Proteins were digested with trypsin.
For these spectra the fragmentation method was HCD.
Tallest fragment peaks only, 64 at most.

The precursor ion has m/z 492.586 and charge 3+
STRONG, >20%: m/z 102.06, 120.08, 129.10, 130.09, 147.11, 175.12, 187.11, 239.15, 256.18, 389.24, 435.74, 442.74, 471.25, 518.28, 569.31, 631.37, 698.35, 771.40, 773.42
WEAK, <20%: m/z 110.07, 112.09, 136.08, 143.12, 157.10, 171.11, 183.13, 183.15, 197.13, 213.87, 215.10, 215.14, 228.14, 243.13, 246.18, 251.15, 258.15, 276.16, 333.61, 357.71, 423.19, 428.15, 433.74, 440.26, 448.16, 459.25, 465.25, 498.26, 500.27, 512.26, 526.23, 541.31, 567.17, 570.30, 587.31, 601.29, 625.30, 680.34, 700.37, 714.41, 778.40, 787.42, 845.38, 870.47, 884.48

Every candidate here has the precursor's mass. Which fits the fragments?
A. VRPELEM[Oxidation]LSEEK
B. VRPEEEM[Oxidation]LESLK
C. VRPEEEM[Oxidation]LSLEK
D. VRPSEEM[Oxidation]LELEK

D. How many b and y ions does each candidate match? 3 for A, 2 for B, 4 for C and 12 for D.

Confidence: 0.99
Fragment assignments: imm. E at 102.06, imm. R-NH3 at 112.09, y1-H2O at 129.10, y1-NH3 at 130.09, y1 at 147.11, b2-NH3 at 239.15, b2 at 256.18, y2-H2O at 258.15, y2 at 276.16, y3 at 389.24, b7(2+) at 423.19, b4 at 440.26, parent-CH4SO(3+) at 471.25, y4-H2O at 500.27, y4 at 518.28, a5 at 541.31, b5 at 569.31, y5 at 631.37, b6-H2O at 680.34, b6 at 698.35, y6-CH4SO at 714.41, y6 at 778.40, b7 at 845.38